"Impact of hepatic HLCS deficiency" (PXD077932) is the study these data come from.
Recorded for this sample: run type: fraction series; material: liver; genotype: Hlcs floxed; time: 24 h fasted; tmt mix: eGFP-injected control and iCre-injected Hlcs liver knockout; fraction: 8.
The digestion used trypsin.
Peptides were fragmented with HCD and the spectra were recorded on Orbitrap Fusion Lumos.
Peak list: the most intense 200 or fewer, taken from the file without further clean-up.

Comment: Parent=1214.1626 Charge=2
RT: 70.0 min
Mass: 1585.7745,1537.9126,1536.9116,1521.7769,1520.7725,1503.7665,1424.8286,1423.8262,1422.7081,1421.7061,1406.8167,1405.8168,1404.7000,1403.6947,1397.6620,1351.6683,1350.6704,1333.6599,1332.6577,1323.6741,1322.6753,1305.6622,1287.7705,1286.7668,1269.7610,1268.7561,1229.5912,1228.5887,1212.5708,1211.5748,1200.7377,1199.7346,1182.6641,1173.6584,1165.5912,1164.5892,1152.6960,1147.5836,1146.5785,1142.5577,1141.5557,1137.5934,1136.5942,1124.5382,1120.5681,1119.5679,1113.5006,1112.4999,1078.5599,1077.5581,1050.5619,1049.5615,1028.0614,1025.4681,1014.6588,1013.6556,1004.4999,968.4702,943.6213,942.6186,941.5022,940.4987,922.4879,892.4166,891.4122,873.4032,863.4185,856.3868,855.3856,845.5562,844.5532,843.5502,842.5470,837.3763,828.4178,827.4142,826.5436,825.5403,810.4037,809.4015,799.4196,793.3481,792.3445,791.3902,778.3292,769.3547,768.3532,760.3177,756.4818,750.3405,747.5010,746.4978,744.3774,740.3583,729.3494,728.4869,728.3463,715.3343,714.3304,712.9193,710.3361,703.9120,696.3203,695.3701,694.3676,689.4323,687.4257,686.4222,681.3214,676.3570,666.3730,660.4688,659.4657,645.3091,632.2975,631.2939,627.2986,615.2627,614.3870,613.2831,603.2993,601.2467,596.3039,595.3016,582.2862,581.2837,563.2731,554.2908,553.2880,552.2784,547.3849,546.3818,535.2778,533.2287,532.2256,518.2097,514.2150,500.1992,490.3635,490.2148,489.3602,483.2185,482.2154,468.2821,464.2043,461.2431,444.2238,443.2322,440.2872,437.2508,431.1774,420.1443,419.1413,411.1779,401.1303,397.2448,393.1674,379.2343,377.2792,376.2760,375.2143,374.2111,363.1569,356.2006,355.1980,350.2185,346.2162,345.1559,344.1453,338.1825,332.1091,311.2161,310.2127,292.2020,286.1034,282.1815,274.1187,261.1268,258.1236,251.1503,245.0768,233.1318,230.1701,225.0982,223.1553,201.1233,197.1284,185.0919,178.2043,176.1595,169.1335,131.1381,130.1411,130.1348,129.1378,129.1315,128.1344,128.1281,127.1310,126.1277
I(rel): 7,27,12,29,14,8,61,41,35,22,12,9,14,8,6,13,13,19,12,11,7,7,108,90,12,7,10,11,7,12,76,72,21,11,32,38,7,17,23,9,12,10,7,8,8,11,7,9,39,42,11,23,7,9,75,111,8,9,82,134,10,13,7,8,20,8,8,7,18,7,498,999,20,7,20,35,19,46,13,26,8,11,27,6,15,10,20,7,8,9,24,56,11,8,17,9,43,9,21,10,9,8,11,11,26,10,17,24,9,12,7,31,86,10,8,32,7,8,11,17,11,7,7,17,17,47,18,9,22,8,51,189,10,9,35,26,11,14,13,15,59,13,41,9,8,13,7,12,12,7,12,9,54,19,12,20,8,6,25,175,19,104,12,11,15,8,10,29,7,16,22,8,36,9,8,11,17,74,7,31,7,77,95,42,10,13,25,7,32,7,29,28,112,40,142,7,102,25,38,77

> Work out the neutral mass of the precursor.
Subtract 1.00728 from the m/z and multiply the result by 2: 2426.311 Da.

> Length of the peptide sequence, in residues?
The peptide is 20 residues long.

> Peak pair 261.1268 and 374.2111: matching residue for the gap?
Subtraction gives 113.0843, which matches the residue mass of leucine or isoleucine (L/I) (113.0841).

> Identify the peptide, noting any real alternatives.
M[Oxidation]LISSEDVLHSWAVPSLGLK[TMT6plex]
Certainty: very strong, 99%

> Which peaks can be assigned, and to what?
126.1277 (reporter), 127.1310 (reporter), 128.1281 (reporter), 128.1344 (reporter), 129.1315 (reporter), 129.1378 (reporter), 130.1348 (reporter), 130.1411 (reporter), 131.1381 (reporter), 185.0919 (internal PS), 197.1284 (b(2)-CH4SO+), 201.1233 (internal IS), 223.1553 (internal LH-CO), 225.0982 (internal HS), 230.1701 (cleaved tag), 233.1318 (a(2)+), 245.0768 (internal ED), 251.1503 (internal LH), 258.1236 (internal WA), 261.1268 (b(2)+), 274.1187 (internal SW), 310.2127 (b(3)-CH4SO+), 311.2161 (b(3)-CH4SO+ 13C), 332.1091 (internal SED), 338.1825 (internal LHS), 344.1453 (internal EDV), 345.1559 (internal SWA), 346.2162 (a(3)+), 350.2185 (internal VLH), 355.1980 (internal AVPS), 374.2111 (b(3)+), 375.2143 (b(3)+ 13C), 376.2760 (y(1)+), 377.2792 (y(1)+ 13C), 393.1674 (internal HSW-H2O), 397.2448 (b(4)-CH4SO+), 411.1779 (internal HSW), 419.1413 (internal SSED), 420.1443 (internal SSED 13C), 431.1774 (internal SEDV), 437.2508 (internal VLHS), 443.2322 (b(4)-H2O+), 444.2238 (internal SWAV), 461.2431 (b(4)+), 468.2821 (internal PSLGL), 482.2154 (internal HSWA), 483.2185 (internal HSWA 13C), 489.3602 (y(2)+), 490.3635 (y(2)+ 13C), 546.3818 (y(3)+), 547.3849 (y(3)+ 13C), 659.4657 (y(4)+), 660.4688 (y(4)+ 13C), 728.3463 (b(7)-CH4SO+), 728.4869 (y(5)-H2O+), 729.3494 (b(7)-CH4SO+ 13C), 746.4978 (y(5)+), 747.5010 (y(5)+ 13C), 792.3445 (b(7)+), 793.3481 (b(7)+ 13C), 825.5403 (y(6)-H2O+), 826.5436 (y(6)-H2O+ 13C), 827.4142 (b(8)-CH4SO+), 828.4178 (b(8)-CH4SO+ 13C), 843.5502 (y(6)+), 844.5532 (y(6)+ 13C), 845.5562 (y(6)+ 13C2), 863.4185 (a(8)+), 873.4032 (b(8)-H2O+), 891.4122 (b(8)+), 892.4166 (b(8)+ 13C), 940.4987 (b(9)-CH4SO+), 941.5022 (b(9)-CH4SO+ 13C), 942.6186 (y(7)+), 943.6213 (y(7)+ 13C), 1004.4999 (b(9)+), 1013.6556 (y(8)+), 1014.6588 (y(8)+ 13C), 1077.5581 (b(10)-CH4SO+), 1078.5599 (b(10)-CH4SO+ 13C), 1141.5557 (b(10)+), 1142.5577 (b(10)+ 13C), 1164.5892 (b(11)-CH4SO+), 1165.5912 (b(11)-CH4SO+ 13C), 1199.7346 (y(9)+), 1200.7377 (y(9)+ 13C), 1228.5887 (b(11)+), 1229.5912 (b(11)+ 13C), 1268.7561 (y(10)-H2O+), 1286.7668 (y(10)+), 1287.7705 (y(10)+ 13C), 1350.6704 (b(12)-CH4SO+), 1351.6683 (b(12)-CH4SO+ 13C), 1405.8168 (y(11)-H2O+), 1406.8167 (y(11)-H2O+ 13C), 1421.7061 (b(13)-CH4SO+), 1422.7081 (b(13)-CH4SO+ 13C), 1423.8262 (y(11)+), 1424.8286 (y(11)+ 13C), 1520.7725 (b(14)-CH4SO+), 1536.9116 (y(12)+)

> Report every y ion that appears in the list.
y1, y2, y3, y4, y5, y6, y7, y8, y9, y10, y11 and y12.

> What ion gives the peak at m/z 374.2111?
The ion observed at m/z 374.2111 is b(3)+. It represents the first 3 residues (MLI), charge 1+.

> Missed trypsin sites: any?
Missed cleavages: none.

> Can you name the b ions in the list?
b2, b3, b4, b7, b8, b9, b10 and b11.